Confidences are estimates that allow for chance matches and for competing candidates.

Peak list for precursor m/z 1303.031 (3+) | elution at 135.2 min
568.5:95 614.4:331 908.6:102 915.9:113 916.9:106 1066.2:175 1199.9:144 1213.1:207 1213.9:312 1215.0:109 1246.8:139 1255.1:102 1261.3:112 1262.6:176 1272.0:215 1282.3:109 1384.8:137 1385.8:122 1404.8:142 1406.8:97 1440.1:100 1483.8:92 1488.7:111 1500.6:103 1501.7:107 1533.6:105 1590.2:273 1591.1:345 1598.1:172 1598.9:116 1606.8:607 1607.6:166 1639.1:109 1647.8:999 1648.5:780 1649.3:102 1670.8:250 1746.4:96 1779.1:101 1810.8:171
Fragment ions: y6 (614.4); y12 (1213.9); y15 (1384.8); y16 (1483.8); y26++ (1272.0); y30++ (1500.6); y32++ (1606.8); y33++ (1670.8); y38+++ (1246.8); b7 (568.5); b10 (908.6); b24++ (1213.1); b25++ (1262.6); b29++ (1404.8); b30++ (1440.1); b33++ (1590.2); b34++ (1647.8); y12 M+1 (1215.0); y15 M+1 (1385.8)
Sequences that fit: {"VAVAGGIKPDTIKDIVAESPDLVIVGGGIANADDPVEAAK plus a sodium ion in place of a proton (+21.982 Da), site not determined": "40%"}
Precursor neutral mass: 3906.071 Da

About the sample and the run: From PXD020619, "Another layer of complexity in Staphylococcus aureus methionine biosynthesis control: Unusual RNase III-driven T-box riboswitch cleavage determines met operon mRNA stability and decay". The sample originates from Staphylococcus aureus subsp. aureus str. Newman. Glass-bead lysis, TCEP reduction, iodoacetamide alkylation, tryptic in-solution digest, C18 ZipTip desalting; nanoLC (20 cm C18, 180 min acetonitrile gradient) on Orbitrap Elite/Velos Pro, full scan at 60,000 resolution, top-20 CID MS/MS in ion trap. Conditions of this sample: strain: Newman; material: cells; medium: chemically defined medium without methionine; treatment: methionine addition after methionine deprivation; dose: 10 mM methionine; time: 60 min after methionine addition; method: Orbitrap Elite, label-free. Protease used: trypsin. Fragmentation | CID. MS2 resolution: low (0.5 m/z tolerance).